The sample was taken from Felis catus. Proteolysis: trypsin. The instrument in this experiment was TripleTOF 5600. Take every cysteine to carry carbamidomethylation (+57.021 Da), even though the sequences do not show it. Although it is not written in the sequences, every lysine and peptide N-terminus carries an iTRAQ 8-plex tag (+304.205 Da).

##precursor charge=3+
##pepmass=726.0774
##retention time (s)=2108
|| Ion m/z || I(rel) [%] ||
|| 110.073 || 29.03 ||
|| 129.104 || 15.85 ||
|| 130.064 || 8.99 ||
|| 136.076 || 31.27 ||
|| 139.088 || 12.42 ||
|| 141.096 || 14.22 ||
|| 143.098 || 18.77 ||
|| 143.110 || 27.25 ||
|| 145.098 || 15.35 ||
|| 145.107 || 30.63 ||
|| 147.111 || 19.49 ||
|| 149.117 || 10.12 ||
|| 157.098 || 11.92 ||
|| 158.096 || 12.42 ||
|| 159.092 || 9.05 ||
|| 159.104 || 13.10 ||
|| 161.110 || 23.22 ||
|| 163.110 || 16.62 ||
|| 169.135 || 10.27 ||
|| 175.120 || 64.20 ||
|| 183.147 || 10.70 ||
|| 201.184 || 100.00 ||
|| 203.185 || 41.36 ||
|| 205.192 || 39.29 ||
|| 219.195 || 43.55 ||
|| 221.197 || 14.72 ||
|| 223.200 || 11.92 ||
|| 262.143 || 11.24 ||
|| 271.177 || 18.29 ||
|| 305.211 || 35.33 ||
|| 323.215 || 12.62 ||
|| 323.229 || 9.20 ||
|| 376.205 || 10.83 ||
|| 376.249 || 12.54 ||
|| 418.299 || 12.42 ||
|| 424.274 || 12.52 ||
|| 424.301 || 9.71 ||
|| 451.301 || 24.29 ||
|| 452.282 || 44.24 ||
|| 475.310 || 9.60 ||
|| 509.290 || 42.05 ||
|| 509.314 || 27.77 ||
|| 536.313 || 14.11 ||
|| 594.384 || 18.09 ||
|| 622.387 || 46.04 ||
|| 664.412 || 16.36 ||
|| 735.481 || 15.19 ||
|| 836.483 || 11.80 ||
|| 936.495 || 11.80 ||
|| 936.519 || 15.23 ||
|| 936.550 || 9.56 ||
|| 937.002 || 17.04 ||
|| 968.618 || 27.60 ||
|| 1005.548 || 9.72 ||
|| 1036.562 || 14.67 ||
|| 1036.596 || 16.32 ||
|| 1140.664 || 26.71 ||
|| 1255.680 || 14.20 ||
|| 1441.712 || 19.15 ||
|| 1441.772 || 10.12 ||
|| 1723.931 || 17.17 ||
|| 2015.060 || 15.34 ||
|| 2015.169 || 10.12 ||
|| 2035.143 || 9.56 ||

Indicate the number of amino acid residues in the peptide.
Residues: 14.

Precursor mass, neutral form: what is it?
It is 2175.210 Da, since (m/z − 1.00728) × 3 gives that value.

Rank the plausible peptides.
FGLLGEDGDKTFLR 99%

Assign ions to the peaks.
175.12 y1 | 536.31 y4 | 968.62 y5 | 1140.66 y7 | 1255.68 y8 | 1441.77 y10 | 452.28 b1 | 622.39 b3 | 735.48 b4 | 1036.56 b7 | 158.10 y1-17 | 271.18 y2-17 | 1723.93 b11-18 | 936.50 b12-17(2+) | 594.38 a3 | 305.21 tag ion | 937.00 b12-17(2+) isotope